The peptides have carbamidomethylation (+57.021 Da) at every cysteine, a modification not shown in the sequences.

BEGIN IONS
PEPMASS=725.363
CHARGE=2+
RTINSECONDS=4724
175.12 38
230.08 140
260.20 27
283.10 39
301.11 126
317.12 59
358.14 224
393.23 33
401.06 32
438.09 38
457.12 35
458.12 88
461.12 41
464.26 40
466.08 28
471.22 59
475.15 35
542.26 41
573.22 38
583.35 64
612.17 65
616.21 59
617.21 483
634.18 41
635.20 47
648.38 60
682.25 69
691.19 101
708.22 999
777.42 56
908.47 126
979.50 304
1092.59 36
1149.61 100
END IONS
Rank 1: (+43.01)-DAAGIAMEAIAFAR
Est. probability: 99%
Mods: carbamylation on the N-terminus
Calculated monoisotopic mass: 1448.7082 Da
Matched intensity: 38%
Bond coverage: 10 of 13
From protein: Signal recognition particle receptor subunit alpha (SRPRA, P08240)
Protein positions: 497-510
Observed mass: 1448.711 Da
What each peak is: y9 at 979.50; b4 at 358.14; b2 at 230.08; b3 at 301.11; y8 at 908.47; y11 at 1149.61; y6 at 648.38; b5 at 471.22; y7 at 777.42; b6 at 542.26; y4 at 464.26; b3-18 at 283.10; y1 at 175.12; y10 at 1092.59; y3 at 393.23

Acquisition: The sample is from Homo sapiens. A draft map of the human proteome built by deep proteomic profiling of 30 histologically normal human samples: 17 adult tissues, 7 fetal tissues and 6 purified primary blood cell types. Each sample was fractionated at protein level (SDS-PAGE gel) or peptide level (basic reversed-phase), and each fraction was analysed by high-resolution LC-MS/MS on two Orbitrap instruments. Conditions of this sample: clinical group: histologically normal; time: adult; material: CD4+ T cells; extract: basic reversed-phase peptide fractionation; method: basic reversed-phase fractionation, LTQ Orbitrap Elite; fraction: 21. The digesting enzyme was trypsin. Fragmentation technique: HCD.